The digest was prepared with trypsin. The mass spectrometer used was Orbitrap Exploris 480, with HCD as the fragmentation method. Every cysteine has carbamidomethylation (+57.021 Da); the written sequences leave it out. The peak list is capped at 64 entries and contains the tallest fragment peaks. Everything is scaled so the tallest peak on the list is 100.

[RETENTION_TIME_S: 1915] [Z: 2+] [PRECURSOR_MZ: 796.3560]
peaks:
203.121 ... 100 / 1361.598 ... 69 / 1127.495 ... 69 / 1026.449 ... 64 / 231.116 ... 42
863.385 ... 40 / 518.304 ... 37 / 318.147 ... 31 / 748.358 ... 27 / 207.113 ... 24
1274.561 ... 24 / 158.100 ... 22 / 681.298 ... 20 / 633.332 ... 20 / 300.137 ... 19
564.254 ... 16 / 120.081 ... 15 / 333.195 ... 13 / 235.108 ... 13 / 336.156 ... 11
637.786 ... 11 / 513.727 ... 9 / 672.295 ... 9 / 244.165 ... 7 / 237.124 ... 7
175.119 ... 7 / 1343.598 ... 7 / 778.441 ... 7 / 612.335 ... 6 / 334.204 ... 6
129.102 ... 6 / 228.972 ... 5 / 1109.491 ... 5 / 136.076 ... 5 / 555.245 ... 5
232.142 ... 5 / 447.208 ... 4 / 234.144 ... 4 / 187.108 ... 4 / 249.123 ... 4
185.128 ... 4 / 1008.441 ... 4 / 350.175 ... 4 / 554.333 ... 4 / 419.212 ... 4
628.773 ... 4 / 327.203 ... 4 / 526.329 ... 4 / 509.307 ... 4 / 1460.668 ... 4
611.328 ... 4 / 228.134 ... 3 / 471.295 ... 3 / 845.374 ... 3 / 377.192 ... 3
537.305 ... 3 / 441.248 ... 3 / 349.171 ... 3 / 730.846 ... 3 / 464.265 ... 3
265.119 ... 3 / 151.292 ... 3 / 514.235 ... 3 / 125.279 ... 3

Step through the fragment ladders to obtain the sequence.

Converting the precursor at m/z 796.3560 (2+) to neutral mass gives 1590.697 Da.

The y ions, taken from the C-terminus, build up from water plus a proton (19.018):
y1 175.119: +156.101 = R
y2 232.142: +57.023 = G
y? 518.304: +286.162 = a gap that this step does not resolve
y? 633.332: +115.028 = perhaps D
y? 748.358: +115.026 = D
y? 863.385: +115.027 = D
y? 1026.449: +163.064 = Y
y? 1127.495: +101.046 = T
y? 1274.561: +147.066 = F
y? 1361.598: +87.037 = S
y? 1460.668: +99.070 = V
Last y -> MH+ (whole peptide): 131.04 = M

b ladder as read from the N-terminus, with a proton (1.007) as the base:
b2 231.116: +230.109 = maybe E + T, or M + V; order not shown
b3 318.147: +87.031 = S

What the steps support is MVSFTYDD(115.028 Da)(286.162 Da)GR; they leave the rest open.

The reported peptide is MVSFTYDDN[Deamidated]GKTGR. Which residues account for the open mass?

Gap 115.028 -> N[Deamidated] (115.027)
Gap 286.162 -> GKT (286.164)
Calculated mass 1590.698 Da; observed 1590.697 Da.

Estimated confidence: secure, 99%
Annotated peaks:
ion	m/z
y1	175.119
y2	232.142
y5	518.304
y6	633.332
y7	748.358
y8	863.385
y9	1026.449
y9++	513.727
y10	1127.495
y10++	564.254
y11	1274.561
y11++	637.786
y12	1361.598
y12++	681.298
y13	1460.668
b2	231.116
b3	318.147
y8-H2O	845.374
y9-H2O	1008.441
y10-H2O	1109.491
y10-H2O++	555.245
y12-H2O	1343.598
y12-H2O++	672.295
b3-H2O	300.137
b4-H2O	447.208
a2	203.121
internal VS	187.108
internal SF-CO	207.113
internal SF	235.108
internal TY-CO	237.124
internal FT	249.123
internal TY	265.119
internal SFT	336.156
immonium F	120.081
immonium Y	136.076